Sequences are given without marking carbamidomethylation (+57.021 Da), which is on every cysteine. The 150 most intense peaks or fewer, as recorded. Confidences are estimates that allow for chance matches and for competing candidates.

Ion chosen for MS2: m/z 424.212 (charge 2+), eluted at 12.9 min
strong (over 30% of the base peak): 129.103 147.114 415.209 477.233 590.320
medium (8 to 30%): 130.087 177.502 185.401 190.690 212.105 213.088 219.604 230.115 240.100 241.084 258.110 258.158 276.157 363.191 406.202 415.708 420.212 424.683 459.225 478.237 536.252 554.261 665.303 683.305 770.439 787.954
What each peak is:
- 147.11: y1
- 276.16: y2
- 363.19: y3
- 420.21: y4
- 477.23: y5
- 590.32: y6
- 258.11: b2
- 129.10: y1-H2O
- 130.09: y1-NH3
- 459.23: y5-H2O
- 240.10: b2-H2O
- 241.08: b2-NH3
- 554.26: b6-H2O
- 683.31: b7-H2O
- 230.12: a2
- 415.21: precursor-H2O 2+
- 415.71: precursor-H2O 2+ isotope
- 478.24: y5 isotope
Assignment: QELGGSEK (near certain)
Mods: none
Chemical formula: C34H58N10O15
Theoretical neutral mass: 846.4083 Da
Matched intensity: 76%
Bonds covered: 6 of 7
Residues whose order the peaks leave open: Q1-E2

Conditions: The digesting enzyme was trypsin. Fragment spectra were generated by HCD and measured on Orbitrap Exploris 480.